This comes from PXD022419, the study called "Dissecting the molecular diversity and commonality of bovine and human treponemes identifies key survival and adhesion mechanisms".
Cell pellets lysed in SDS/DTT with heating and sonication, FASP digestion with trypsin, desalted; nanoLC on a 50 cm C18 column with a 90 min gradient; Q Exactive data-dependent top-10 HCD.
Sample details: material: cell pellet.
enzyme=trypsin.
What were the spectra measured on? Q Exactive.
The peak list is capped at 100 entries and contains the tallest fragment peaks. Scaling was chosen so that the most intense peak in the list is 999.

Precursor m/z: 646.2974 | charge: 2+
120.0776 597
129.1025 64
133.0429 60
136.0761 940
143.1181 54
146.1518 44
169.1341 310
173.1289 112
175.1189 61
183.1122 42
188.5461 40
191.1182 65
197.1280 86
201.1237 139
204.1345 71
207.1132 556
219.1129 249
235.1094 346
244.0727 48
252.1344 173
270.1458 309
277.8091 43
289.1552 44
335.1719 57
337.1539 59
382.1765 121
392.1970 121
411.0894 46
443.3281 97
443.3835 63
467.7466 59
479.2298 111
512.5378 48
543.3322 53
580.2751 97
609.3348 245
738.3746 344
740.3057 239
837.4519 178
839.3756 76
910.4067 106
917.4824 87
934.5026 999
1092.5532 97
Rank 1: YAFAVC[Carbamidomethyl]TSGMGK
Certainty: 99%
Other contenders: nothing close
Mods: carbamidomethylation on C6
Molecular formula: C56H86N14O17S2
Monoisotopic mass: 1290.5737 Da
Bonds covered: 9 of 11
Protein: Flavodoxin domain-containing protein (HMPREF9195_00870, A0AA87NSW8)
Residues: 77-88
Ion assignments: 129.1025 y_1-18; 133.0429 imm(C(cam)); 136.0761 imm(Y); 204.1345 y_2; 207.1132 a_2; 235.1094 b_2; 335.1719 y_3; 382.1765 b_3; 392.1970 y_4; 479.2298 y_5; 580.2751 y_6; 740.3057 y_7; 839.3756 y_8; 910.4067 y_9
Probably mixed in: LSSAPVEFTVSR, charge 2, m/z 646.85; its peaks: 175.1189 y_1; 201.1237 b_2; 609.3348 y_5; 738.3746 y_6; 837.4519 y_7; 934.5026 y_8